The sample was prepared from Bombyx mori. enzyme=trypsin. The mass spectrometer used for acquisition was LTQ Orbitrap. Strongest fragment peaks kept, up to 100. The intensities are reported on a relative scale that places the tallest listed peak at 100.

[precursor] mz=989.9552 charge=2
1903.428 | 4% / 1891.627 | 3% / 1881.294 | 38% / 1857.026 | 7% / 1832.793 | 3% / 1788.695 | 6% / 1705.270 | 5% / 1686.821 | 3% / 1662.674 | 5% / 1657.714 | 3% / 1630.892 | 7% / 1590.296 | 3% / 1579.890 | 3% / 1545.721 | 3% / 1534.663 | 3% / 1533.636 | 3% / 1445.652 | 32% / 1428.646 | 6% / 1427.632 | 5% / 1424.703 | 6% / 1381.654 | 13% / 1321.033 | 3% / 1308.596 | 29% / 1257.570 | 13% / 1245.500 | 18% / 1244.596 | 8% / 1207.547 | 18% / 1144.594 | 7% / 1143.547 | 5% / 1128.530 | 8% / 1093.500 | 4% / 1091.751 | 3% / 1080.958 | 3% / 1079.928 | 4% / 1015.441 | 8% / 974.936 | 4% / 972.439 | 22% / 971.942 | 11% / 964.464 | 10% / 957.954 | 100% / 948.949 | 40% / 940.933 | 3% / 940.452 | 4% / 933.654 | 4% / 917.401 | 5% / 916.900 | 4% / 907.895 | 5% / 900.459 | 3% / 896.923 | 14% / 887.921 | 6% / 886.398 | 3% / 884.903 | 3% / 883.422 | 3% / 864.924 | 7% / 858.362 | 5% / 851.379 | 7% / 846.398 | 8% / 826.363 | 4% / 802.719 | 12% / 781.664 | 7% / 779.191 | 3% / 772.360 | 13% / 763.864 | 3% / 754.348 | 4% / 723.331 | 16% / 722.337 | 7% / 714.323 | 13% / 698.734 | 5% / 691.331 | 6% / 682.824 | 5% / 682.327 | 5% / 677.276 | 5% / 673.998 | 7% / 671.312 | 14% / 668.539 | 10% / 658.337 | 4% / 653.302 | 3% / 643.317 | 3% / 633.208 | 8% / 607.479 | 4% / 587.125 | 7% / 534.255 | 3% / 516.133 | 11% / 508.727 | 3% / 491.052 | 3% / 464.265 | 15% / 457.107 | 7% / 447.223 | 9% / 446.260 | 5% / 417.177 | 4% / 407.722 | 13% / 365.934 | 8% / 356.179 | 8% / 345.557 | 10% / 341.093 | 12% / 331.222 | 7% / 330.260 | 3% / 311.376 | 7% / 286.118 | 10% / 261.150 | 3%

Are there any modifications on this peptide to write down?
Yes, this peptide carries deamidation on Q11 and oxidation on M12.

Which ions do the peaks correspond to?
446.260 = y_4, 722.337 = y_6, 851.379 = y_7, 964.464 = y_8, 1093.500 = y_9, 1207.547 = y_10, 1308.596 = y_11, 1445.652 = y_12, 723.331 = y_12^2, 846.398 = y_14^2, 896.923 = y_15^2, 534.255 = b_5, 671.312 = b_6, 772.360 = b_7, 886.398 = b_8, 1015.441 = b_9, 1128.530 = b_10, 1257.570 = b_11, 1533.636 = b_13, 1832.793 = b_16, 916.900 = b_16^2, 658.337 = y_6-CH4SO, 900.459 = y_8-CH4SO, 1143.547 = y_10-CH4SO, 1244.596 = y_11-CH4SO, 1381.654 = y_12-CH4SO, 1427.632 = y_12-H2O, 691.331 = y_12-CH4SO^2, 714.323 = y_12-H2O^2, 763.864 = y_13-H2O^2, 864.924 = y_15-CH4SO^2, 887.921 = y_15-H2O^2, 417.177 = b_4-H2O, 653.302 = b_6-H2O, 754.348 = b_7-H2O, 858.362 = b_15-H2O^2, 907.895 = b_16-H2O^2, 643.317 = a_6, 957.954 = precursor-CH4SO^2, 917.401 = b_16^2 isotope, 1428.646 = y_12-H2O isotope

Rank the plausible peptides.
GETFVHTNELQ(+0.98)M(+15.99)EEAVK [confident]

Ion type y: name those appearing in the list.
y4, y6, y7, y8, y9, y10, y11, y12, y14 and y15.

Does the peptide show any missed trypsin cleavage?
Count: 0.

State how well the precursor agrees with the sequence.
m/z calculated: 989.9568. Resulting error: -1.6 ppm.

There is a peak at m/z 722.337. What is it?
Ion: y_6. m/z: 722.337. Corresponds to the last 6 residues (MEEAVK), charge 1+.